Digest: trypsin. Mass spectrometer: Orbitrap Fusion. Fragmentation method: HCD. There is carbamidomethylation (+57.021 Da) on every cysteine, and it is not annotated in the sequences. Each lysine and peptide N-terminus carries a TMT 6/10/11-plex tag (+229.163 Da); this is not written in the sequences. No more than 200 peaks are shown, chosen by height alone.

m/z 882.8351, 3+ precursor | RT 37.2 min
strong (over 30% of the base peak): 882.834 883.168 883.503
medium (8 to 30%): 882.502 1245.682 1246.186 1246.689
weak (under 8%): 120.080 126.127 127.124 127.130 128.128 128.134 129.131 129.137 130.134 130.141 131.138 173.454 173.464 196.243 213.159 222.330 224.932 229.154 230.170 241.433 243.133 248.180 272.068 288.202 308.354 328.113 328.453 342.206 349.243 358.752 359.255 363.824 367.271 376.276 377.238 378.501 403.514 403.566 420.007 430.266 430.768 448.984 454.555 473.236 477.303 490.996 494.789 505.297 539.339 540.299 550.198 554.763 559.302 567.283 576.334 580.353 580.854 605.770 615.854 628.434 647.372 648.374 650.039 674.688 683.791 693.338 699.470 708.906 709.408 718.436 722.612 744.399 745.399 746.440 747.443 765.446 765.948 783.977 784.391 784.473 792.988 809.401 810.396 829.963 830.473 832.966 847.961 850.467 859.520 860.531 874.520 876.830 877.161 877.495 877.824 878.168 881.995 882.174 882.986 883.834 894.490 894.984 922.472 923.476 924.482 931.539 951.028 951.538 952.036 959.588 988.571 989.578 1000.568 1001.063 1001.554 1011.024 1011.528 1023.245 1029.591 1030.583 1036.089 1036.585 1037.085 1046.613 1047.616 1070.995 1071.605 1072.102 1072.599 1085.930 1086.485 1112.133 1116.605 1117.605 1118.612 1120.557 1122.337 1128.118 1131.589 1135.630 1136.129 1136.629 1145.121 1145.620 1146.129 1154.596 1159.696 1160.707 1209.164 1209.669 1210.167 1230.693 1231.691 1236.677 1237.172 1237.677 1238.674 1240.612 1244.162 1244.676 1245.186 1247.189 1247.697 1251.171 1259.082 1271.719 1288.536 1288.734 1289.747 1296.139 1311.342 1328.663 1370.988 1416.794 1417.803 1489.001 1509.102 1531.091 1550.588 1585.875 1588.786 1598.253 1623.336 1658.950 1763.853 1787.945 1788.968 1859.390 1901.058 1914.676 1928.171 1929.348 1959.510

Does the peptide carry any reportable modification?
No.

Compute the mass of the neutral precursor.
2645.483 Da, found by subtracting 1.00728 from the m/z and multiplying the difference by 3.

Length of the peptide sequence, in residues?
19 amino acid residues.

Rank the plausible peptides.
FQAAVLEELQELSNEALRK 0.99

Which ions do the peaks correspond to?
120.08 is imm F | 126.13 is reporter ion | 127.12 is reporter ion | 127.13 is reporter ion | 128.13 is reporter ion | 128.13 is reporter ion | 129.13 is reporter ion | 129.14 is reporter ion | 130.13 is reporter ion | 130.14 is reporter ion | 131.14 is reporter ion | 213.16 is internal-VL | 230.17 is tag ion | 243.13 is internal-LE | 349.24 is a1 | 358.75 is y4++ | 359.26 is y4++ 13C | 376.28 is y1 | 377.24 is b1 | 477.30 is a2 | 505.30 is b2 | 559.30 is b3-NH3 | 576.33 is b3 | 580.35 is y8++ | 580.85 is y8++ 13C | 628.43 is y3-NH3 | 647.37 is b4 | 648.37 is b4 13C | 699.47 is y4-NH3 | 708.91 is y10++ | 709.41 is y10++ 13C | 746.44 is b5 | 747.44 is b5 13C | 765.45 is y11++ | 765.95 is y11++ 13C | 829.96 is y12++ | 859.52 is b6 | 860.53 is b6 13C | 876.83 is precursor-H2O+++ | 877.16 is precursor-NH3+++ | 877.50 is precursor-NH3+++ 13C | 877.82 is precursor-NH3+++ 13C2 | 882.83 is precursor+++ | 883.17 is precursor+++ 13C | 883.50 is precursor+++ 13C2 | 883.83 is precursor+++ 13C3 | 894.49 is y13++ | 894.98 is y13++ 13C | 951.03 is y14++ | 959.59 is y6 | 988.57 is b7 | 989.58 is b7 13C | 1000.57 is y15++ | 1001.06 is y15++ 13C | 1029.59 is y7-NH3 | 1036.09 is y16++ | 1036.59 is y16++ 13C | 1037.09 is y16++ 13C2 | 1046.61 is y7 | 1047.62 is y7 13C | 1071.61 is y17++ | 1072.10 is y17++ 13C | 1072.60 is y17++ 13C2 | 1117.61 is b8 | 1118.61 is b8 13C | 1135.63 is y18++ | 1136.13 is y18++ 13C | 1136.63 is y18++ 13C2 | 1159.70 is y8 | 1160.71 is y8 13C | 1230.69 is b9 | 1231.69 is b9 13C | 1271.72 is y9-NH3 | 1288.73 is y9 | 1289.75 is y9 13C | 1416.79 is y10 | 1417.80 is y10 13C | 1658.95 is y12 | 1787.95 is y13 | 1901.06 is y14